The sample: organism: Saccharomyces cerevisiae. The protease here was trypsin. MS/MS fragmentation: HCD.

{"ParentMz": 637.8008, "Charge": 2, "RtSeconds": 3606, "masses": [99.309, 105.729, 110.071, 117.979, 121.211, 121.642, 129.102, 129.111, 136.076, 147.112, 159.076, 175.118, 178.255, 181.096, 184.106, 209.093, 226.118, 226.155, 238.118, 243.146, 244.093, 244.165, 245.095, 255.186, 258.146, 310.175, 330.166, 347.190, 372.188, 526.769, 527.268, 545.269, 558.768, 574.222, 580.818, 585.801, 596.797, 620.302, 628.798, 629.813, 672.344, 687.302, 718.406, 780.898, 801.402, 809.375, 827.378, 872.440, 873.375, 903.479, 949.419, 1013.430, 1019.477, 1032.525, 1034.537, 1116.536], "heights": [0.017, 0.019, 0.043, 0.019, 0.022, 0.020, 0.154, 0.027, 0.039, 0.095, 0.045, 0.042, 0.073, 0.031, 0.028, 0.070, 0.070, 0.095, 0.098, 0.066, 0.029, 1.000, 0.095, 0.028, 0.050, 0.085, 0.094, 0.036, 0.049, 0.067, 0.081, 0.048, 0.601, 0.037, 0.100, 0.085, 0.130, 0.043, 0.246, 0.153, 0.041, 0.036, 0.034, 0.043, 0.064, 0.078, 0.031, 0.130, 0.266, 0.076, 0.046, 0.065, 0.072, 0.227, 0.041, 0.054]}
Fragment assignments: y1 +K = 147.11, y2 +P = 244.17, y6 = 672.34, y7 +E = 801.40, y8 +A = 872.44, y9 +M(ox) = 1019.48, y10 +P = 1116.54, y10^2 = 558.77, b2 +GT = 159.08, y1-H2O = 129.10, y2-H2O = 226.16, y10-CH4SO^2 = 526.77, b3-H2O = 238.12, b10-H2O = 1013.43, p-H2O^2 = 628.80, int PM(ox) = 245.10, int PM(ox)AEE = 574.22, int PM(ox)AEEL = 687.30, y10-CH4SO^2 M+1 = 527.27
Match: GTPM(ox)AEELADPK [firm, 99%]
Intensity explained: 57% | Measured neutral mass: 1273.587 Da | Residues whose order the peaks leave open: G1-T2, E7-D10